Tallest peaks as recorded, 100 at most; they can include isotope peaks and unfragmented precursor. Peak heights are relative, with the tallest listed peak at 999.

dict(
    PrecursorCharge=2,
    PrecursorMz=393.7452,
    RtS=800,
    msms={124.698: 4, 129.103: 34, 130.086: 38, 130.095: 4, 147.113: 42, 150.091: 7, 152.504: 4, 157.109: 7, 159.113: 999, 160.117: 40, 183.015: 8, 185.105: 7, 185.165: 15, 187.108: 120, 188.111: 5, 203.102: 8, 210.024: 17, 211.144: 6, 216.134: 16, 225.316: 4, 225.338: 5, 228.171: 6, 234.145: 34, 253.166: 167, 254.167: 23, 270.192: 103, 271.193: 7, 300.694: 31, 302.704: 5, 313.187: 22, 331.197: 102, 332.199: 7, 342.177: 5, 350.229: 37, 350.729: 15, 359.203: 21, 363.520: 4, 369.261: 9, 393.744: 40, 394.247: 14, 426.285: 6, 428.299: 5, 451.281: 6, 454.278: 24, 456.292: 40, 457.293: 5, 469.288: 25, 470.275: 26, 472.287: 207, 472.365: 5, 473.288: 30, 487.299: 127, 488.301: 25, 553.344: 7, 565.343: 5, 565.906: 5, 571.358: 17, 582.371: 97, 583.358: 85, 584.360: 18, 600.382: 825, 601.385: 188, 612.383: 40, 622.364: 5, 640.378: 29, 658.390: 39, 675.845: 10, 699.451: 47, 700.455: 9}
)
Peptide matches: {"SVIRPSK": "firm"}
PTMs: none; Formula: C34H63N11O10; Matched intensity: 84%; Protein match: Complement factor B (CFB, P00751); Taxon: Homo sapiens; Observed mass: 785.476 Da
Labelled peaks: 129.103 y(1)-18; 130.086 y(1)-17; 147.113 y(1); 159.113 a(2); 160.117 a(2) M+1; 187.108 b(2); 188.111 b(2) M+1; 216.134 y(2)-18; 234.145 y(2); 270.192 int(IR); 271.193 int(IR) M+1; 300.694 y(5)^2; 313.187 y(3)-18; 331.197 y(3); 332.199 y(3) M+1; 350.229 y(6)^2; 350.729 y(6)^2 M+1; 369.261 int(VIR); 393.744 precursor^2; 394.247 precursor^2 M+1; 428.299 a(4); 454.278 int(IRPS); 456.292 b(4); 457.293 b(4) M+1; 469.288 y(4)-18; 470.275 y(4)-17; 487.299 y(4); 488.301 y(4) M+1; 553.344 b(5); 582.371 y(5)-18; 583.358 y(5)-17; 584.360 y(5)-17 M+1; 600.382 y(5); 601.385 y(5) M+1; 612.383 a(6); 622.364 b(6)-18; 640.378 b(6); 699.451 y(6); 700.455 y(6) M+1

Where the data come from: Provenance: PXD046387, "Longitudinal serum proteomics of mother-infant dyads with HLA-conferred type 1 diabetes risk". The sample was sourced from Homo sapiens. Experimental condition: material: serum; clinical group: HLA-conferred type 1 diabetes risk. Proteolytic enzyme: trypsin. Tandem mass spectra were obtained on Q Exactive HF by means of HCD fragmentation.